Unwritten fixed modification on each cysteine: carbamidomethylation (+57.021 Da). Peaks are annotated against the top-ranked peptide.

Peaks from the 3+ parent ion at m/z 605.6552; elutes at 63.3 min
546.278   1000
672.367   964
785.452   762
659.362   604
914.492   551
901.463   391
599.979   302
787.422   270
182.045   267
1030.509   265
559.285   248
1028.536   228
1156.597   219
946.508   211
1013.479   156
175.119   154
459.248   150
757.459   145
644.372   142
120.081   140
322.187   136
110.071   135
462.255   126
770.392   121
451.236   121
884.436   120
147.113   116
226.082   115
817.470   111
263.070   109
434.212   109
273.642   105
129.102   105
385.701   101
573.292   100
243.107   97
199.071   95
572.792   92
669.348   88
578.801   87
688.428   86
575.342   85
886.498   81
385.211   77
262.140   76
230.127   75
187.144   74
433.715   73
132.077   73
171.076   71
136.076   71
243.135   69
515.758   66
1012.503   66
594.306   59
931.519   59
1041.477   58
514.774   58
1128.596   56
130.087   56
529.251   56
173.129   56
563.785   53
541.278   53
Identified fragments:
ion	m/z
y1	175.12
y2	322.19
y3	459.25
y3++	230.13
y4	546.28
y4++	273.64
y5	659.36
y6	787.42
y7	901.46
y7++	451.24
y8	1030.51
y8++	515.76
b5	559.29
b6	672.37
b7	785.45
b8	914.49
b9	1028.54
b9++	514.77
b10	1156.60
b10++	578.80
y4-NH3	529.25
y6-NH3	770.39
y6-H2O++	385.21
y6-NH3++	385.70
y7-NH3	884.44
y8-H2O	1012.50
y8-NH3	1013.48
y9-NH3++	563.79
b5-H2O	541.28
a6	644.37
a7	757.46
a8	886.50
a10	1128.60
prec-NH3+++	599.98
internal-NQ	243.11
internal-LE	243.14
imm. H	110.07
imm. F	120.08
Ranking: {"DRLSSLLENQISHFR": 0.99}
PTMs: none
Monoisotopic mass: 1813.9435 Da
Mass error: +0.2 ppm
Backbone bonds with an ion: 10 of 14
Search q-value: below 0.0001
Precursor neutral mass: 1813.944 Da
Residues whose order the peaks leave open: D1-S5
Probable second peptide in the scan: DM(+15.99)EELLSLDK/2 at m/z 604.79, with y1 147.11, y2 262.14, b2 263.07, y4 462.26, y5 575.34, y6 688.43, y7 817.47, y8 946.51

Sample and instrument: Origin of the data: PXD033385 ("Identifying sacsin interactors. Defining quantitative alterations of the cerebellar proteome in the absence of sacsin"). The study's record names Homo sapiens and Mus musculus. Experimental condition: strain: C57BL/6; material: cerebellum; genotype: wild type; extract: whole tissue lysate (8 M urea); method: Orbitrap Exploris 480. Cleaved with trypsin. Ions fragmented via HCD.